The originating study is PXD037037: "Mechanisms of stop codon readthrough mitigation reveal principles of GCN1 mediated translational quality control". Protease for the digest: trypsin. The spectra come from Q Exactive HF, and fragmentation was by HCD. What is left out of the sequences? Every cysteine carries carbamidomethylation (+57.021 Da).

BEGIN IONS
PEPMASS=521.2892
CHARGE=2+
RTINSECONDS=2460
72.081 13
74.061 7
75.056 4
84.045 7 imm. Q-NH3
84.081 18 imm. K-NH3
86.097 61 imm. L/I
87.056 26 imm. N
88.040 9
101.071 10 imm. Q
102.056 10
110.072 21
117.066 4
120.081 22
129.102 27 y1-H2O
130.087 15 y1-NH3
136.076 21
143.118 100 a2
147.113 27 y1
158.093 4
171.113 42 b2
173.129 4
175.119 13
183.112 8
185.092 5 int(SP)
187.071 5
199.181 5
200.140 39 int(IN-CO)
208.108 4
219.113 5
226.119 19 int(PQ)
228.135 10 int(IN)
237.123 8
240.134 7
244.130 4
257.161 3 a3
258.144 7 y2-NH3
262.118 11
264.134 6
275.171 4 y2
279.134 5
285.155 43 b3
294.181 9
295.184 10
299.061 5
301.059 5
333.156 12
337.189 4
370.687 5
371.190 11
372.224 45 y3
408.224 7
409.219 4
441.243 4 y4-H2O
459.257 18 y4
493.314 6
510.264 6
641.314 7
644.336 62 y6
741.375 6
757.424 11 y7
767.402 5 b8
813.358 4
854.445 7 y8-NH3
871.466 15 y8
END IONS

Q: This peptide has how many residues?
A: 10 residues in total.

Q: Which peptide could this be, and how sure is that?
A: GINIGQSPQK
Probability: 99%
Not ruled out: none found

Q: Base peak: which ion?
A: The annotation at m/z 143.118 is a2, which stands for the first 2 residues (GI), charge 1+, minus CO.

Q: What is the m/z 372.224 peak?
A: You are looking at y3 at m/z 372.224, which corresponds to the last 3 residues (PQK), charge 1+.